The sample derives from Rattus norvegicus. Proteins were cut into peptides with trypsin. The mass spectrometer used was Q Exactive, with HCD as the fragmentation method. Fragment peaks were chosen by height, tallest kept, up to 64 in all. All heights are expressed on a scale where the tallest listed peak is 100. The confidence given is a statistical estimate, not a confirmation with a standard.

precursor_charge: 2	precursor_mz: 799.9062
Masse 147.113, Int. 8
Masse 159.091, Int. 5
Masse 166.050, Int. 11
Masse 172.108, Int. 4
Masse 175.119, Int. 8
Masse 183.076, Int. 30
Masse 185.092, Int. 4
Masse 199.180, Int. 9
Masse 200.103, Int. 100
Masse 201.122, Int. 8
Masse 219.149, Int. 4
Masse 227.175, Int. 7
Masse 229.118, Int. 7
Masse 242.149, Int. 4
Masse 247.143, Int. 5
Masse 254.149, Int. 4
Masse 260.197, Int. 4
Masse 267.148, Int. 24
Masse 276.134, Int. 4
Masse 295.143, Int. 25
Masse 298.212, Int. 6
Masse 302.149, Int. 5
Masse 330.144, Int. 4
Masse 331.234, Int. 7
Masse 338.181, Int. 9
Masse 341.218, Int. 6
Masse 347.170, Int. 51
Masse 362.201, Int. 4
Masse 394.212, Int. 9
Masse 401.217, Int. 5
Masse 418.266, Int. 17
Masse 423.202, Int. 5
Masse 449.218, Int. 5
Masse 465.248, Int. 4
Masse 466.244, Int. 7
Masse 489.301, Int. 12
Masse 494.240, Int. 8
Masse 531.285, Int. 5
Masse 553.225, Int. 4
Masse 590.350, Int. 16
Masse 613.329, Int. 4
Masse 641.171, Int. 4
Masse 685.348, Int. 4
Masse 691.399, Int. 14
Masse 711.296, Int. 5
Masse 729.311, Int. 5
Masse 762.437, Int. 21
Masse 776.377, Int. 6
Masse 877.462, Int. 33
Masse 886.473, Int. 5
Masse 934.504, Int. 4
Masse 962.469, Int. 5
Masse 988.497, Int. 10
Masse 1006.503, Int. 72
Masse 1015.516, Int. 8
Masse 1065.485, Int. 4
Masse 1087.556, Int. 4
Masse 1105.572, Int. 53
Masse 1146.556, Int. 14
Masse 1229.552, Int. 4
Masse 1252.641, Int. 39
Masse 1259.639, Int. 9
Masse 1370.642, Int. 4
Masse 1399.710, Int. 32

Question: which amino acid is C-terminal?
Lysine (K).

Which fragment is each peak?
  147.113 y1
  172.108 a2
  183.076 b2-NH3
  200.103 b2
  201.122 int(VE-CO)
  219.149 int(FV-CO)
  229.118 int(VE)
  247.143 int(FV)
  260.197 y2
  267.148 int(FF-CO)
  276.134 int(QF)
  295.143 int(FF)
  330.144 b3-NH3
  331.234 y3
  347.170 b3
  394.212 int(FFV)
  418.266 y4
  423.202 int(QFF)
  466.244 a4
  489.301 y5
  494.240 b4
  590.350 y6
  691.399 y7
  762.437 y8
  877.462 y9
  988.497 y10-H2O
  1006.503 y10
  1087.556 y11-H2O
  1105.572 y11
  1252.641 y12
  1399.710 y13

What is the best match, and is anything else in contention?
1) AQFFVEDATTASALK - 99%

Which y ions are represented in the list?
y1, y2, y3, y4, y5, y6, y7, y8, y9, y10, y11, y12 and y13.

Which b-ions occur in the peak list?
b2, b3 and b4.

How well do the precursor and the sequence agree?
The m/z should be 799.9067 in theory, so the error is -0.6 ppm.